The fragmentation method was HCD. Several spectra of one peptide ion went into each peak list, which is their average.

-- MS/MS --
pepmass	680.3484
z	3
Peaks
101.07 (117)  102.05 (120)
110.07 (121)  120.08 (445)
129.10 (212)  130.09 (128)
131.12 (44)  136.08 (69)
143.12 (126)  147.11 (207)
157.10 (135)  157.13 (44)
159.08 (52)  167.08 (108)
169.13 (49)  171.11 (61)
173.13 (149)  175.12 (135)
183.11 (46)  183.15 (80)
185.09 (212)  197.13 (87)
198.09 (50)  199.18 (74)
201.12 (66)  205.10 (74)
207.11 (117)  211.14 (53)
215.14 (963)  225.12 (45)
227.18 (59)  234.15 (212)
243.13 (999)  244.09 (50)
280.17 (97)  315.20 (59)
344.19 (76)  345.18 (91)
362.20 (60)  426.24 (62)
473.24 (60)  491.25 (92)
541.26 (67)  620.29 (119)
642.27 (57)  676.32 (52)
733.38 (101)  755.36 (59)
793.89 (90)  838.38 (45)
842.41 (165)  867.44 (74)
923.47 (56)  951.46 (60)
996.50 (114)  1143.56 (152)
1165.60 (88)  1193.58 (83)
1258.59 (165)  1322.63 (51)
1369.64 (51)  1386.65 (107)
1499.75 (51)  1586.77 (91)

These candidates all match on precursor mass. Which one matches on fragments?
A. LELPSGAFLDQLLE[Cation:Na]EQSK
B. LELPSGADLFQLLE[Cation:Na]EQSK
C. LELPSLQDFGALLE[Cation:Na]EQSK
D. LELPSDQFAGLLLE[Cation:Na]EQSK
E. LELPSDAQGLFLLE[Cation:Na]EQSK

Option C, LELPSLQDFGALLE[Cation:Na]EQSK. How many b and y ions does each candidate match? 12 for A, 13 for B, 15 for C, 11 for D and 11 for E.

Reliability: 0.99
Interpreted peaks: imm(Q) = 101.07 | imm(E) = 102.05 | imm(F) = 120.08 | y1-H2O = 129.10 | y1-NH3 = 130.09 | y1 = 147.11 | internal PS-CO = 157.10 | internal PS-H2O = 167.08 | internal SL-CO = 173.13 | internal SL-H2O = 183.11 | internal LP-CO = 183.15 | internal PS = 185.09 | internal LL-CO = 199.18 | internal SL = 201.12 | internal FG = 205.10 | internal LP = 211.14 | a2 = 215.14 | b2-H2O = 225.12 | internal LL = 227.18 | y2 = 234.15 | b2 = 243.13 | internal QD = 244.09 | y3-H2O = 344.19 | y3-NH3 = 345.18 | y3 = 362.20 | internal PSLQ = 426.24 | y4-H2O = 473.24 | y4 = 491.25 | internal PSLQD = 541.26 | y5 = 642.27 | y6 = 755.36 | y14²⁺ = 793.89 | y15²⁺ = 842.41 | y9 = 996.50 | y10 = 1143.56 | y11 = 1258.59 | y12-NH3 = 1369.64 | y12 = 1386.65 | y13 = 1499.75 | y14 = 1586.77